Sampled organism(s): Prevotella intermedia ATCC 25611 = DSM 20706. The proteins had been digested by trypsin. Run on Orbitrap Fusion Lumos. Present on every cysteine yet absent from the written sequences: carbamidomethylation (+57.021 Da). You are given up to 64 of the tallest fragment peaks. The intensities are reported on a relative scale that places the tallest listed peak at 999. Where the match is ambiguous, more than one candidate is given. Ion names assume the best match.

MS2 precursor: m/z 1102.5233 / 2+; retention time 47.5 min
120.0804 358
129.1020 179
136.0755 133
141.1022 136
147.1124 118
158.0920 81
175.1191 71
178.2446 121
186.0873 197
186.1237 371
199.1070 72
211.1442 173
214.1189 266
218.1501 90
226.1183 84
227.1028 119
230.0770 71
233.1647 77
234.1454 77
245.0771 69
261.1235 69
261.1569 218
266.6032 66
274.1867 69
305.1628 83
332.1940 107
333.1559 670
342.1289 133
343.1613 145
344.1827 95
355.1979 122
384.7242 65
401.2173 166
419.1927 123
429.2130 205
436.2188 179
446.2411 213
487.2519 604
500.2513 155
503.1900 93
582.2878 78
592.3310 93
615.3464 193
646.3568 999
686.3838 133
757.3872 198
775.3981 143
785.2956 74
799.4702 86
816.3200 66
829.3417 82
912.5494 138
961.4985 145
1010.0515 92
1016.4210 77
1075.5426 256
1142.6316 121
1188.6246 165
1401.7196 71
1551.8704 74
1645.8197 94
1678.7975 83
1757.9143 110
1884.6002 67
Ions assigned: 147.1124 y1 +K, 218.1501 y2 +A, 436.2188 y3 +W[Dioxidation], 646.3568 y5 +PL, 775.3981 y6 +E, 961.4985 y8 +SV, 1075.5426 y9 +N, 1188.6246 y10 +I, 1645.8197 y14, 214.1189 b2 +NV, 343.1613 b3 +E, 1016.4210 b9, 129.1020 y1-H2O, 419.1927 y3-NH3, 757.3872 y6-H2O, 785.2956 b7-H2O, 186.1237 a2, 429.2130 PLW[Dioxidation] internal, 500.2513 PLW[Dioxidation]A internal
What it could be:
- NVETDEDNVINSVEPLW[Dioxidation]AK (0.90)
Chemical formula: C94H146N24O37
Calculated monoisotopic mass: 2203.0281 Da
Error: +1.8 ppm
Share of listed intensity explained: 39%
Cleavages seen: 11 of 18
Measured neutral mass: 2203.032 Da